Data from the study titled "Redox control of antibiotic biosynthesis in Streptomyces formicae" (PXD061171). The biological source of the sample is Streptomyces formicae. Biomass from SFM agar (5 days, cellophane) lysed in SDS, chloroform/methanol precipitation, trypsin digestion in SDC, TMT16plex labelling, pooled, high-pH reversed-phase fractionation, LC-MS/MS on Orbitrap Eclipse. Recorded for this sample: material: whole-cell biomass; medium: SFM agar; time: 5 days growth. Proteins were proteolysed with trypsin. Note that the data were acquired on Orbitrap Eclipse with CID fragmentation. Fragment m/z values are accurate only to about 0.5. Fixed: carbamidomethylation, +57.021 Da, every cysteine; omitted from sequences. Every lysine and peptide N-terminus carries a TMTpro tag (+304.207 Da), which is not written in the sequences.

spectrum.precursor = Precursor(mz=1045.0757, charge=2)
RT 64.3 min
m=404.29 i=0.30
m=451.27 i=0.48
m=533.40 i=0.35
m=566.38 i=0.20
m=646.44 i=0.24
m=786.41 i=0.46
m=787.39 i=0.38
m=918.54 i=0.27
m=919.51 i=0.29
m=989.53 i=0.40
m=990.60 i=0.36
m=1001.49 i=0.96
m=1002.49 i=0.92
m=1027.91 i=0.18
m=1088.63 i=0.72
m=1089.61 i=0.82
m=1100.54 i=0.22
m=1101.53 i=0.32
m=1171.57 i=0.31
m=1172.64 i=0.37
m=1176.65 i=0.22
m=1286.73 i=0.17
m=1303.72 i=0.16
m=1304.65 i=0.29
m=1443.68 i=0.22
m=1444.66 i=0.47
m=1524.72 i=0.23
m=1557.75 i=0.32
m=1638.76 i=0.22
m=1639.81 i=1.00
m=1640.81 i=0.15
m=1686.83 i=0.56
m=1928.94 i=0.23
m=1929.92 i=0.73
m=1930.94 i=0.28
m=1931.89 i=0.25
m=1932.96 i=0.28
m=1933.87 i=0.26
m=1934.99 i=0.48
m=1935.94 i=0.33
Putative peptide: VELGSQAVSQGYDK
Conf.: near certain
Modifications: only the fixed ones | Explained intensity: 37% | Bonds covered: 9 of 13 | Taxon: Streptomyces formicae | Precursor neutral mass: 2088.137 Da
Assignments: 404.29: b(1) | 451.27: y(1) | 533.40: b(2) | 566.38: y(2) | 646.44: b(3) | 786.41: y(4) | 918.54: b(6) | 989.53: b(7) | 1001.49: y(6) | 1088.63: b(8) | 1100.54: y(7) | 1171.57: y(8) | 1286.73: b(10)-NH3 | 1303.72: b(10) | 1443.68: y(11) | 1638.76: b(13)